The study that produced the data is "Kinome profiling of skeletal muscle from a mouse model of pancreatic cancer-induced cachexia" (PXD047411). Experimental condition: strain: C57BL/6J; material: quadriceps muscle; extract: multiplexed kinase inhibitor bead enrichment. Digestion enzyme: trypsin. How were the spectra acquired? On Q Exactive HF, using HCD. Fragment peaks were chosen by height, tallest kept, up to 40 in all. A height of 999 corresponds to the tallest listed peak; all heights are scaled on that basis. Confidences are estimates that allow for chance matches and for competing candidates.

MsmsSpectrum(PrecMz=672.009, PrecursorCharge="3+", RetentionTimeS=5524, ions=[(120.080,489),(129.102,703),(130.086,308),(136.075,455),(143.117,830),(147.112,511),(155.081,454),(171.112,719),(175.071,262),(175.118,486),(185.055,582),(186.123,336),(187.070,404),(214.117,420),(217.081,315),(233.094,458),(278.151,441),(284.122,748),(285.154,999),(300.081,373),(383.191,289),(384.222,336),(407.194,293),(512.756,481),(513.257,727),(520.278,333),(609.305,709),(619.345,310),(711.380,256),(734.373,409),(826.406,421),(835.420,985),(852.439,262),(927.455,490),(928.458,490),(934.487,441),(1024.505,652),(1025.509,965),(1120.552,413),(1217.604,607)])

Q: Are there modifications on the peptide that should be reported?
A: Nope.

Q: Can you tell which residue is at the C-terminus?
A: Lysine, written K.

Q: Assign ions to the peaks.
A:
b3	285.15
y7	835.42
a2	143.12
int. GEP	284.12
b2	171.11
y11 2+	609.31
y1-H2O	129.10
y11	1217.60
y1	147.11
int. PG	155.08
y8	934.49
y2	278.15
int. VN	214.12
y10	1120.55
y6	734.37
int. GE	187.07
b4	384.22
int. VN-CO	186.12
y4	520.28
int. TD	217.08
y5	619.35
y1-NH3	130.09
y3	407.19
int. VGEP	383.19

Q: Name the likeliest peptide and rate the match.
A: AVNVAGVGEPGEVTDVIEMK
Match confidence: 0.99

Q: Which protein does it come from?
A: Titin (Ttn, A2ASS6), residues 18286 to 18305.